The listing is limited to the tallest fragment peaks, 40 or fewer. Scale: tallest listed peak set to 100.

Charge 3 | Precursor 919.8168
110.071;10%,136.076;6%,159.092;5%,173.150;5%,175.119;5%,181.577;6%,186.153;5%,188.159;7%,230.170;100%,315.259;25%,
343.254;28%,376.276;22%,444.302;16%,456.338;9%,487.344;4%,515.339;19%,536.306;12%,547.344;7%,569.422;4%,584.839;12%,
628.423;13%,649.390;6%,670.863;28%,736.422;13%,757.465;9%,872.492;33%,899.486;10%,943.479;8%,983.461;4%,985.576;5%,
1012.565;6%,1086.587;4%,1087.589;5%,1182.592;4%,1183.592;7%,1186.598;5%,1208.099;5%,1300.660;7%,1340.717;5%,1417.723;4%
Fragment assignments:
- Y immonium, 136.076
- tag ion, 230.170
- a1+, 315.259
- b1+, 343.254
- y1+, 376.276
- b2+, 444.302
- a3+, 487.344
- b3+, 515.339
- y2+, 536.306
- y7++, 584.839
- b4+, 628.423
- y3+, 649.390
- y9++, 670.863
- y4+, 736.422
- b5+, 757.465
- b6+, 872.492
- y5+, 899.486
- y14++, 943.479
- b7+, 985.576
- y6+, 1012.565
- b19-H2O++, 1182.592
- y19++, 1208.099
- y9+, 1340.717
- b11+, 1417.723
Peptide candidates:
  [TMT6plex]-ITALEDISTEDGDRLYSLC[Carbamidomethyl]K[TMT6plex] [firm]
Precursor error: -0.8 ppm; Intensity explained: 81%; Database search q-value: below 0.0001; Stretches of unproven order: S8-D11, G12-D13

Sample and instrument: The analysed material came from Mus musculus. Recorded for this sample: strain: C57BL/6J background; material: hippocampus; time: postnatal day 20; extract: total proteome (phospho-enrichment flow-through), high-pH reversed-phase fraction; tmt mix: 5 control and 5 Ndr1/2 double knockout hippocampi; fraction: high-pH fraction 4. Proteins were cut into peptides with trypsin. The spectra come from Orbitrap Eclipse, and fragmentation was by HCD.